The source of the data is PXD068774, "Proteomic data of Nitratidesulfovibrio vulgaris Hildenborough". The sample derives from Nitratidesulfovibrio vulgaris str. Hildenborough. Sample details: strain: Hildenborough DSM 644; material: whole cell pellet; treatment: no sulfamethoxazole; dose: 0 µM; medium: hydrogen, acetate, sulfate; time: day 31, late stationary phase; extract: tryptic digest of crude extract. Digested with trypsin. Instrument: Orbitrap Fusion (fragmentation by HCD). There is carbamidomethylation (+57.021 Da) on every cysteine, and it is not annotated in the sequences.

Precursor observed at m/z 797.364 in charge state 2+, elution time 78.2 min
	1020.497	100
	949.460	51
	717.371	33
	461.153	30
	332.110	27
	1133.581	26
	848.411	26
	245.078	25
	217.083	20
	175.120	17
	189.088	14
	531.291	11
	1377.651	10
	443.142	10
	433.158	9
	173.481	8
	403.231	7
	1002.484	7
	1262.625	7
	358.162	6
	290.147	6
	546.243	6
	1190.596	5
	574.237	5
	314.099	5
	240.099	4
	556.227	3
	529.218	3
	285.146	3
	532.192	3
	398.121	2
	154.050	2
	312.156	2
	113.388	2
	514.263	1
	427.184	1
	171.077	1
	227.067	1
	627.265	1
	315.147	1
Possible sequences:
#1 SEDEIATMWQLDR - firm, 99%
Mods: none
Molecular formula: C67H104N18O25S
Monoisotopic mass: 1592.7141 Da
Bond coverage: 11 of 12
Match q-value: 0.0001
Precursor neutral mass: 1592.713 Da
Order not fixed by the main ion series: S1-E2
Annotated peaks: 175.12 y1; 189.09 a2; 217.08 b2; 227.07 internal ED-H2O; 245.08 internal ED; 290.15 y2; 314.10 b3-H2O; 315.15 internal WQ; 332.11 b3; 358.16 internal DEI; 403.23 y3; 433.16 a4; 443.14 b4-H2O; 461.15 b4; 514.26 y4-NH3; 531.29 y4; 546.24 a5; 556.23 b5-H2O; 574.24 b5; 627.27 b6-H2O; 717.37 y5; 848.41 y6; 949.46 y7; 1002.48 y8-H2O; 1020.50 y8; 1133.58 y9; 1262.63 y10; 1377.65 y11